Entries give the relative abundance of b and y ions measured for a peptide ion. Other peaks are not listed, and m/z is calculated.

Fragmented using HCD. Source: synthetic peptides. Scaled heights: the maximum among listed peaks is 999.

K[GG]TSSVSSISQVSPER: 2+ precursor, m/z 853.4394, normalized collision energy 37
175.119 : 250 "y_1"
344.193 : 120 "b_2"
401.214 : 220 "y_3"
431.225 : 40 "b_3"
488.246 : 340 "y_4"
587.315 : 80 "y_5"
715.373 : 100 "y_6"
802.405 : 420 "y_7"
915.489 : 190 "y_8"
1002.521 : 240 "y_9"
1089.553 : 999 "y_10"
1188.622 : 330 "y_11"
1275.654 : 330 "y_12"
1362.686 : 759 "y_13"
1463.734 : 310 "y_14"

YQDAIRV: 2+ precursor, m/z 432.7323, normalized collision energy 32
118.086 : 10 "y_1"
274.187 : 110 "y_2"
292.129 : 100 "b_2"
387.271 : 90 "y_3"
407.156 : 30 "b_3"
458.309 : 400 "y_4"
573.336 : 999 "y_5"
701.394 : 330 "y_6"

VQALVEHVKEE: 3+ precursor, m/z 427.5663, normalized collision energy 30
148.060 : 698 "y_1"
228.134 : 541 "b_2"
299.171 : 156 "b_3"
321.166 : 241 "y_5^2+"
385.688 : 277 "y_6^2+"
405.198 : 722 "y_3"
435.222 : 626 "y_7^2+"
491.764 : 289 "y_8^2+"
504.266 : 493 "y_4"
527.282 : 855 "y_9^2+"
591.312 : 132 "y_10^2+"
641.325 : 999 "y_5"
770.368 : 541 "y_6"
869.436 : 566 "y_7"